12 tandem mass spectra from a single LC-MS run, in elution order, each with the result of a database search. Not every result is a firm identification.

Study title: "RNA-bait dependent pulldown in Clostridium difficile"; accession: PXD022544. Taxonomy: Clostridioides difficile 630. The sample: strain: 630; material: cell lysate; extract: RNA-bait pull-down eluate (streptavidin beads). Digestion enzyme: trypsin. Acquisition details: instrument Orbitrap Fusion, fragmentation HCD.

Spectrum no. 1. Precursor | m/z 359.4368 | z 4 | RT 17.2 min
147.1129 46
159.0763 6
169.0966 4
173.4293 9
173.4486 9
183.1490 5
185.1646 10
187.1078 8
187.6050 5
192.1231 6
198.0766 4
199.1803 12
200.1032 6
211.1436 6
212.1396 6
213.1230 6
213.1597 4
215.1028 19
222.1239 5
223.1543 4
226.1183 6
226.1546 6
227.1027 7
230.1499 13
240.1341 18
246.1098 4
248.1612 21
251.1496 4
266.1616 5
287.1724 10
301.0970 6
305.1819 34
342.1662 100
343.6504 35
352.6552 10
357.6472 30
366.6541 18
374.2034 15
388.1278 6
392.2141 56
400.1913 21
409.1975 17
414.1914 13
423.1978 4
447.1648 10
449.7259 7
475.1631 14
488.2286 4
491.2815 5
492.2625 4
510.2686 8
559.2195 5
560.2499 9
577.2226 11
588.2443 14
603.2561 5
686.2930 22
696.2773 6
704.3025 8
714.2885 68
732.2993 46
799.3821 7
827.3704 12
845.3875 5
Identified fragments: y1 +K 147.11, y2 +T 248.16, y3 +G 305.18, y4 +S 392.21, y5 +V 491.28, b6 732.30, b6²⁺ 366.65, b7 +L 845.39, b7²⁺ 423.20, y3-H2O 287.17, y4-H2O 374.20, y4-H2O²⁺ 187.61, b2-H2O 240.13, b6-H2O 714.29, b6-H2O²⁺ 357.65, b7-H2O 827.37, a2 230.15, a6 704.30, int(GT) 159.08, int(VS-H2O) 169.10, int(LV-CO) 185.16, int(VS) 187.11, int(LV) 213.16, int(HL-CO) 223.15, int(SGT) 246.11, int(HL) 251.15, int(M[Dioxidation]H) 301.10, int(SM[Dioxidation]H) 388.13, int(SSM[Dioxidation]H) 475.16
ID: EKSSM[Dioxidation]HLVVSGTK
Probability: 85%
Protein: Polyribonucleotide nucleotidyltransferase (pnp, Q18BI4) | Residues: 171-183

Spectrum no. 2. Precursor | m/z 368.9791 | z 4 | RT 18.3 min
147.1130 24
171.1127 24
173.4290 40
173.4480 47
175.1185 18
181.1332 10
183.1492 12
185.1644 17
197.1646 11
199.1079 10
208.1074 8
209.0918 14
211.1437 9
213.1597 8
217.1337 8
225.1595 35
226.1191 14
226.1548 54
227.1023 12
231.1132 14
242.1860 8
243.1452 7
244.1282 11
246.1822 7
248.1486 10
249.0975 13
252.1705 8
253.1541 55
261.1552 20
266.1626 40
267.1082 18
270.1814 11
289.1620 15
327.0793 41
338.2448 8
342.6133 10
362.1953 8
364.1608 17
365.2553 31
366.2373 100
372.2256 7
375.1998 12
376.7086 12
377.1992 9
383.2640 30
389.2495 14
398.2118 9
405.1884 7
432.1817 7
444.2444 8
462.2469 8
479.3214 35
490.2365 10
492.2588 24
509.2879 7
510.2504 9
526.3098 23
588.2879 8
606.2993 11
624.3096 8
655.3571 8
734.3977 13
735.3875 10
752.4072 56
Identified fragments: y1 +K 147.11, y2 +N 261.16, y3 +K 389.25, y4 +H 526.31, y5 +E 655.36, y6 +P 752.41, y6²⁺ 376.71, b1 +[Acetyl]-K 171.11, b2 +V 270.18, b3 +L 383.26, y2-H2O 243.15, y2-NH3 244.13, y3-NH3 372.23, y4-NH3 509.29, y6-H2O 734.40, y6-NH3 735.39, b2-H2O 252.17, b2-NH3 253.15, b3-H2O 365.26, b3-NH3 366.24, b4-NH3 479.32, a2 242.19, int(LP-CO) 183.15, int(VL-CO) 185.16, int(PE-CO) 199.11, int(PE-H2O) 209.09, int(LP) 211.14, int(VL) 213.16, int(PK) 226.15, int(PE) 227.10, int(EH-H2O) 249.10, int(HK) 266.16, int(EH) 267.11, int(PEH) 364.16, int(KPEH) 492.26, int(PEHKN) 606.30
ID: [Acetyl]-KVLLPKPEHKNK
Probability: 90%
Protein: Polyribonucleotide nucleotidyltransferase (pnp, Q18BI4) | Residues: 692-703

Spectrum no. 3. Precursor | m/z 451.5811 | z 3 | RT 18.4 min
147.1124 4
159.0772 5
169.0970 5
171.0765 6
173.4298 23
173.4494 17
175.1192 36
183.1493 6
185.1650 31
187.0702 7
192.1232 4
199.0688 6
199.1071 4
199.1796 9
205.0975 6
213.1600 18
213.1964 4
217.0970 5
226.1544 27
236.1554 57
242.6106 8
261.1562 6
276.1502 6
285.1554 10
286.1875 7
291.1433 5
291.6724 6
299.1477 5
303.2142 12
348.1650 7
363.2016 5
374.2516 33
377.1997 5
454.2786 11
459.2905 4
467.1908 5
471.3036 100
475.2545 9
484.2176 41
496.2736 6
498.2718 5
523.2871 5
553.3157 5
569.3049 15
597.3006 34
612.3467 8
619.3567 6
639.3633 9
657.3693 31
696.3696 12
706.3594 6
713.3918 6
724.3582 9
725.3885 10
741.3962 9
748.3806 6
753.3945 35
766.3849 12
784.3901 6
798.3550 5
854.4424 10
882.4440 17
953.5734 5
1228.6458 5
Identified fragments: y1 +R 175.12, y2 +K 303.21, y3 +A 374.25, y4 +P 471.30, y4²⁺ 236.16, y6 +GE 657.37, b2 +[Delta:H(2)C(2)]-DG 199.07, b4 +ER 484.22, b4²⁺ 242.61, b5 +I 597.30, b6 +V 696.37, b7 +G 753.39, b7²⁺ 377.20, b8 +E 882.44, y2-NH3 286.19, y4-NH3 454.28, y5-H2O²⁺ 291.67, y6-H2O 639.36, b4-NH3 467.19, a2 171.08, a5 569.30, a8 854.44, int(GE-CO) 159.08, int(PA) 169.10, int(IV-CO) 185.17, int(GE) 187.07, int(IV) 213.16
ID: [Delta:H(2)C(2)]-DGERIVGEPAKR
Probability: 70%

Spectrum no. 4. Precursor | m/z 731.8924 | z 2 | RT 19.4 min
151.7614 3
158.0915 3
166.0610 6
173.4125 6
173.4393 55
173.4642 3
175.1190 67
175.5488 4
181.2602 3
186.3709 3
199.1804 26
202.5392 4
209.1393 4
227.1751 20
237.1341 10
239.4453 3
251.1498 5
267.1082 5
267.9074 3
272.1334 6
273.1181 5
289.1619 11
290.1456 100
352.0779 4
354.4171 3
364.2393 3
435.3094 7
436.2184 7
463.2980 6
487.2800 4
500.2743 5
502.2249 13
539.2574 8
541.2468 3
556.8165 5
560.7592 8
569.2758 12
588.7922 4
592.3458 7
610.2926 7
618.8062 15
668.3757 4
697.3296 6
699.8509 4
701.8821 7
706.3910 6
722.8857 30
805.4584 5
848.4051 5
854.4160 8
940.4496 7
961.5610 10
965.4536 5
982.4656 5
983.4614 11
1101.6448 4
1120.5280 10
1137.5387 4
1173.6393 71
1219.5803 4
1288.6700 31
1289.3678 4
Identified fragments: y1 +R 175.12, y2 +N[Deamidated] 290.15, y4 +PD 502.22, y7²⁺ +NVR 436.22, y9 +HE 1137.54, y9²⁺ 569.28, y10²⁺ +V 618.81, b2 +LI 227.18, b4 +VH 463.30, b5 +E 592.35, b6 +N 706.39, b7 +V 805.46, b8 +R 961.56, b10 +PD 1173.64, b11 +N[Deamidated] 1288.67, y1-NH3 158.09, y2-H2O 272.13, y2-NH3 273.12, y7-NH3 854.42, y8-H2O 982.47, y8-NH3 983.46, y9-NH3²⁺ 560.76, y10-NH3 1219.58, y10-NH3²⁺ 610.29, a2 199.18, a4 435.31, prec-H2O²⁺ 722.89, int(VH-CO) 209.14, int(VH) 237.13, int(HE) 267.11
ID: LIVHENVRPDN[Deamidated]R
Probability: 99%
Protein: Polyribonucleotide nucleotidyltransferase (pnp, Q18BI4) | Residues: 310-321

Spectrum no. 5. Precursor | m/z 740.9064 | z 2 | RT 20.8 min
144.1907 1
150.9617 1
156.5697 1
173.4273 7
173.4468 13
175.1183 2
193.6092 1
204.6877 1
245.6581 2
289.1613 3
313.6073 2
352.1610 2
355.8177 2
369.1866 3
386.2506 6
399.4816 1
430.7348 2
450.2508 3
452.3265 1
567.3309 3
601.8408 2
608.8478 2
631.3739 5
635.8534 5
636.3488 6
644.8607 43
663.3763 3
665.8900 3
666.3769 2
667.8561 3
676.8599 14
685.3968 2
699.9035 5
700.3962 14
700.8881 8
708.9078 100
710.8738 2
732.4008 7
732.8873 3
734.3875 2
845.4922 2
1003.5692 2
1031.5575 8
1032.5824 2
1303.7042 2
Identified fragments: y3 +M[Oxidation]RK 450.25, y11²⁺ 663.38, b3 +[Delta:H(2)C(2)]-EGR 369.19, b6 +IHI 732.40, b7 +L 845.49, b9 +GE 1031.56, b11²⁺ +M[Oxidation]R 667.86, y3-CH4SO 386.25, y6-CH4SO 685.40, y11-CH4SO²⁺ 631.37, b3-NH3 352.16, a9 1003.57, prec-CH4SO²⁺ 708.91
ID: [Delta:H(2)C(2)]-EGRIHILGEM[Oxidation]RK
Probability: 35%

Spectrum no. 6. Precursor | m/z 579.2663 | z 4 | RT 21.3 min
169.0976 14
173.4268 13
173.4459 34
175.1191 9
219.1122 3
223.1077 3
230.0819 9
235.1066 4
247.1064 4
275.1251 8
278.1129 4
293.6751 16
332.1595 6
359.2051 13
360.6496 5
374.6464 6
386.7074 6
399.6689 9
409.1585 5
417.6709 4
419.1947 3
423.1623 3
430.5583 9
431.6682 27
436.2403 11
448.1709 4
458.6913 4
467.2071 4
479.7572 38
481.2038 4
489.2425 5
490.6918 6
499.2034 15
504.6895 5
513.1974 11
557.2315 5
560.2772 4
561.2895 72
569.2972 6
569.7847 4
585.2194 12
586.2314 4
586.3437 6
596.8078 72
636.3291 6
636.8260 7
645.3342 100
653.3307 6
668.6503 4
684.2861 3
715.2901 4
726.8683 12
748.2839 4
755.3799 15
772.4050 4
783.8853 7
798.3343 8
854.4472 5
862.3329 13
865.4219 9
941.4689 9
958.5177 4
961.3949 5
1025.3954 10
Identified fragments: none made
ID: no confident match

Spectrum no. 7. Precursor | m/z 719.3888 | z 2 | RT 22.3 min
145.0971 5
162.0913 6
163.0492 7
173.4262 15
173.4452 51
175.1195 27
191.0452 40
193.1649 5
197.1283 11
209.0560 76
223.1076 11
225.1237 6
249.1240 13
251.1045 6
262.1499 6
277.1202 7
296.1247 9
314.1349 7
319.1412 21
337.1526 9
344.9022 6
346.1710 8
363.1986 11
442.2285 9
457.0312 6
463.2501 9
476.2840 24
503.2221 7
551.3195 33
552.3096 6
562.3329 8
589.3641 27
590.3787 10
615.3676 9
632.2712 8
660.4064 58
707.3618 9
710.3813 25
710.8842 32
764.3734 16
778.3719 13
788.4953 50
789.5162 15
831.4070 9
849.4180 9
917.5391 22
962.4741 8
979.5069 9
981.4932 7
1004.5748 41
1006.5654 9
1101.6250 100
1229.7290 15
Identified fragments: y1 +R 175.12, y2 +S 262.15, y3 +T 363.20, y4 +L 476.28, y5 +I 589.36, y6 +A 660.41, y7 +K 788.50, y8 +E 917.54, y9 +S 1004.57, y10 +P 1101.63, y10²⁺ 551.32, y11 +K 1229.73, y11²⁺ 615.37, b2 +E[Cation:Na]G 209.06, b3 +K 337.15, b7 778.37, b8 +A 849.42, b9 +I 962.47, y3-NH3 346.17, b2-H2O 191.05, b3-H2O 319.14, b5-H2O 503.22, b6-H2O 632.27, b8-H2O 831.41, prec-H2O²⁺ 710.38, prec-NH3²⁺ 710.88, int(PSE-H2O) 296.12, int(PSE) 314.13, int(KPSE) 442.23
ID: EGKPSEKAILTSR and a sodium ion in place of a proton (+21.982 Da), position not fixed by the fragments
Probability: 90%
Protein: Polyribonucleotide nucleotidyltransferase (pnp, Q18BI4) | Residues: 81-93

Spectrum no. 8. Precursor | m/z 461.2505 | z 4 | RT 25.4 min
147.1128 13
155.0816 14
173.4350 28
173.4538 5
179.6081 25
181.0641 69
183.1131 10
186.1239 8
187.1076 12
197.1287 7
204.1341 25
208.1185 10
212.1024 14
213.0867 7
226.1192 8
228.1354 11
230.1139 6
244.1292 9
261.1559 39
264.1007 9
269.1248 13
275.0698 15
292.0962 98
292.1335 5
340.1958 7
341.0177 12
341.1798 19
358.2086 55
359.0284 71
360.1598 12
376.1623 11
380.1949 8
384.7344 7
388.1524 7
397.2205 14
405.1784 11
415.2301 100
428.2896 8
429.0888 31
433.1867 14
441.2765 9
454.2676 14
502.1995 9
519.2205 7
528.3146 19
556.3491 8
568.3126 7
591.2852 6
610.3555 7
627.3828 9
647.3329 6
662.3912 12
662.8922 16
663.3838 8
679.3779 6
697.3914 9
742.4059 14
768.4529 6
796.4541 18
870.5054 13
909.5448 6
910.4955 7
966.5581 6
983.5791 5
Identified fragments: y1 +K 147.11, y2 +G 204.13, y3 +G 261.16, y4 +P 358.21, y4²⁺ 179.61, y5 +G 415.23, y5²⁺ 208.12, y6 +I 528.31, y7 +V 627.38, y8 +D 742.41, y9 +K 870.51, y11²⁺ +KI 556.35, y13²⁺ +PD 662.39, b2 +M[Dioxidation]Q 292.10, b3 +I 405.18, b4 +N 519.22, y2-H2O 186.12, y2-NH3 187.11, y3-NH3 244.13, y4-H2O 340.20, y4-NH3 341.18, y7-NH3 610.36, y10-NH3 966.56, b2-NH3 275.07, b3-NH3 388.15, b4-NH3 502.20, a2 264.10, int(GP) 155.08, int(NP) 212.10, int(PD) 213.09, int(IN) 228.14, int(GPGG) 269.12, int(PDKI) 454.27, int(PDKIKD) 697.39, y13²⁺+i 662.89
ID: M[Dioxidation]QINPDKIKDVIGPGGK
Probability: 85%
Protein: Polyribonucleotide nucleotidyltransferase (pnp, Q18BI4) | Residues: 560-576

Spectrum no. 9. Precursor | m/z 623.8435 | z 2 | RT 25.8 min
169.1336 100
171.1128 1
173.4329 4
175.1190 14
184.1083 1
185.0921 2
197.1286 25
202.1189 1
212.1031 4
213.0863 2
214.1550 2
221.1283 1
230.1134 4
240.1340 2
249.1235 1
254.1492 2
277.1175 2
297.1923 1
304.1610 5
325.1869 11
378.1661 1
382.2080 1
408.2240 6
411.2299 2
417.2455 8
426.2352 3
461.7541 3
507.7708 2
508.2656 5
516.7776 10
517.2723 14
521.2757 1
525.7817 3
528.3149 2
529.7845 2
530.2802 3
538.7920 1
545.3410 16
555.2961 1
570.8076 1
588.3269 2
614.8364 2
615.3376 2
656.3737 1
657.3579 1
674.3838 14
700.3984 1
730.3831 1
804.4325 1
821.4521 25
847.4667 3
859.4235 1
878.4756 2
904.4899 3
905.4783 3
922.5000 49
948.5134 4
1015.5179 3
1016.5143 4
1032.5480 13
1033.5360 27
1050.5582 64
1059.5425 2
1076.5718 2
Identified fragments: y1 +R 175.12, y2 +E 304.16, y3 +L 417.25, y4 +K 545.34, y5 +E 674.38, y6 +F 821.45, y6²⁺ 411.23, y7 +T 922.50, y7²⁺ 461.75, y8 +Q 1050.56, y8²⁺ 525.78, b2 +[Delta:H(2)C(2)]-AV 197.13, b3 +Q 325.19, b4 +T 426.24, y4-NH3 528.31, y5-H2O 656.37, y5-NH3 657.36, y6-NH3 804.43, y7-H2O 904.49, y7-NH3 905.48, y8-H2O 1032.55, y8-NH3 1033.54, y8-H2O²⁺ 516.78, y8-NH3²⁺ 517.27, b4-H2O 408.22, b5-H2O 555.30, a2 169.13, a3 297.19, prec-H2O²⁺ 614.84, int(QT-CO) 202.12, int(QT-H2O) 212.10, int(TF-CO) 221.13, int(QT) 230.11, int(TF) 249.12, int(FE) 277.12, int(TFE) 378.17, prec-H2O²⁺+i 615.34
ID: [Delta:H(2)C(2)]-AVQTFEKLER
Probability: 80%

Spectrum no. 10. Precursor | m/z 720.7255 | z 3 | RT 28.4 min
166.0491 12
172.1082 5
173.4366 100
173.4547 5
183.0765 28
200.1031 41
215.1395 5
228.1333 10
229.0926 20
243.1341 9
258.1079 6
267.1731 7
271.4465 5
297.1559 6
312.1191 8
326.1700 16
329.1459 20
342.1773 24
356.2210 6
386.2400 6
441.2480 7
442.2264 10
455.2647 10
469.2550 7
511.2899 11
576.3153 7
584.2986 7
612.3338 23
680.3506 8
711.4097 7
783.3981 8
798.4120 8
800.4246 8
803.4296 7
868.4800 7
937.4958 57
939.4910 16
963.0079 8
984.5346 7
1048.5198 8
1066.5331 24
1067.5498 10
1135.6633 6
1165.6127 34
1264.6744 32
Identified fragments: none made
ID: not identified

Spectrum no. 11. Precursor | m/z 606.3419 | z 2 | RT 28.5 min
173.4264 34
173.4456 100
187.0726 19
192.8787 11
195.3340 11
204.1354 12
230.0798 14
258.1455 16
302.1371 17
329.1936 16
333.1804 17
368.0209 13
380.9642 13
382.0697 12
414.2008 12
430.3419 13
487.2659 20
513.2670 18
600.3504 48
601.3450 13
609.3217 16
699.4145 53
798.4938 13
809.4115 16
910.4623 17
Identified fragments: y3 +PGR 329.19, y5 +GT 487.27, y6 +I 600.35, y7 +V 699.41, y8 +V 798.49, b2 +[Acetyl]-SG 187.07, b4 +VQ 414.20, b5 +V 513.27, a3 258.15
ID: [Acetyl]-SGVQVVIGTPGR
Probability: 80%

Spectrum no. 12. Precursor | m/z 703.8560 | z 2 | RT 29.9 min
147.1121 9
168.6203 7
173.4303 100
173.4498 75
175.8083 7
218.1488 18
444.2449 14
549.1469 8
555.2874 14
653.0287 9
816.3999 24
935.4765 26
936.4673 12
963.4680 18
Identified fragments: y1 +K 147.11, y2 +A 218.15, y4 +PE 444.24, b5 555.29, b7 +FN 816.40, b8 +F 963.47, a8 935.48
ID: [Acetyl]-RGAIDFNFPEAK
Probability: 35%